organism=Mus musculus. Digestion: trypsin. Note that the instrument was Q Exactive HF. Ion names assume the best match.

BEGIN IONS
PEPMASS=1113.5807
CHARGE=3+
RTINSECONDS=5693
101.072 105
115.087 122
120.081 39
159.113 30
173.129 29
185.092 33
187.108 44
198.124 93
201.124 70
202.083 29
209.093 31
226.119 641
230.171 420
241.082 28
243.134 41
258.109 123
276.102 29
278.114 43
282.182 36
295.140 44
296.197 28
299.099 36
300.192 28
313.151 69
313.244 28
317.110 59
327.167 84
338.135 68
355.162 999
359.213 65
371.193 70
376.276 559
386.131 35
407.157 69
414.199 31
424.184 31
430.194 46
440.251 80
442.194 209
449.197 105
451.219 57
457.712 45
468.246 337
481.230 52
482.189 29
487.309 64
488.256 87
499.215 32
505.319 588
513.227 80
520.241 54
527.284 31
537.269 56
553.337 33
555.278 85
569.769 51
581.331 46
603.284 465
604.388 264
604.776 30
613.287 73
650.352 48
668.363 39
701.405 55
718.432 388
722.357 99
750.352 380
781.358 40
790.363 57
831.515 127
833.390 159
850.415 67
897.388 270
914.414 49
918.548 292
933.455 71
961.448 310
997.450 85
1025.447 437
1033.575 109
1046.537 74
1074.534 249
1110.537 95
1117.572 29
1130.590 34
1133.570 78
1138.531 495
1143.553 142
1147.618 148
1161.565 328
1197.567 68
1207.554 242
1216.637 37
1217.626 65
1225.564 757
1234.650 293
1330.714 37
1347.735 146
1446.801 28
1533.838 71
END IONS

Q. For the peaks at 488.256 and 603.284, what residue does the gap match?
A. A residue mass of 115.027, that of aspartate (D), matches the observed gap of 115.028.

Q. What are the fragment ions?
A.
  376.276 y(1) +K[TMT6plex]
  505.319 y(2) +E
  604.388 y(3) +V
  718.432 y(4) +N
  831.515 y(5) +L
  918.548 y(6) +S
  1033.575 y(7) +D
  1147.618 y(8) +N
  1234.650 y(9) +S
  1347.735 y(10) +I
  1446.801 y(11) +V
  1533.838 y(12) +S
  359.213 b(1) +[TMT6plex]-E
  488.256 b(2) +E
  603.284 b(3) +D
  750.352 b(4) +F
  897.388 b(5) +M[Oxidation]
  1025.447 b(6) +Q
  1138.531 b(7) +L
  1225.564 b(8) +S
  487.309 y(2)-H2O
  701.405 y(4)-NH3
  1130.590 y(8)-NH3
  1216.637 y(9)-H2O
  1217.626 y(9)-NH3
  1330.714 y(10)-NH3
  833.390 b(5)-CH4SO
  961.448 b(6)-CH4SO
  1074.534 b(7)-CH4SO
  1161.565 b(8)-CH4SO
  1207.554 b(8)-H2O
  722.357 a(4)
  997.450 a(6)
  1110.537 a(7)
  1197.567 a(8)
  159.113 internal-SV-CO
  173.129 internal-LS-CO
  185.092 internal-SP
  187.108 internal-SV
  198.124 internal-PQ-CO
  201.124 internal-LS
  202.083 internal-SN
  226.119 internal-PQ
  243.134 internal-EL
  258.109 internal-QE
  276.102 internal-M[Oxidation]Q
  282.182 internal-ISV-H2O
  295.140 internal-SPQ-H2O
  299.099 internal-SND-H2O
  300.192 internal-ISV
  313.151 internal-SPQ
  317.110 internal-SND
  355.162 internal-PQE
  371.193 internal-QEL
  430.194 internal-ISND
  442.194 internal-SPQE
  468.246 internal-PQEL
  581.331 internal-PQELI
  668.363 internal-PQELIS
  101.072 imm. Q
  120.081 imm. F
  230.171 cleaved tag

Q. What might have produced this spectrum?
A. [TMT6plex]-EEDFM[Oxidation]QLSPQELISVISNDSLNVEK[TMT6plex] (confidence 0.99)

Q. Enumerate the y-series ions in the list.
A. y1, y2, y3, y4, y5, y6, y7, y8, y9, y10, y11 and y12.

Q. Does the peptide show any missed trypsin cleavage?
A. Missed sites: 0.

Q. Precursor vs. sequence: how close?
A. Theoretical m/z 1113.5741; mass error +5.9 ppm.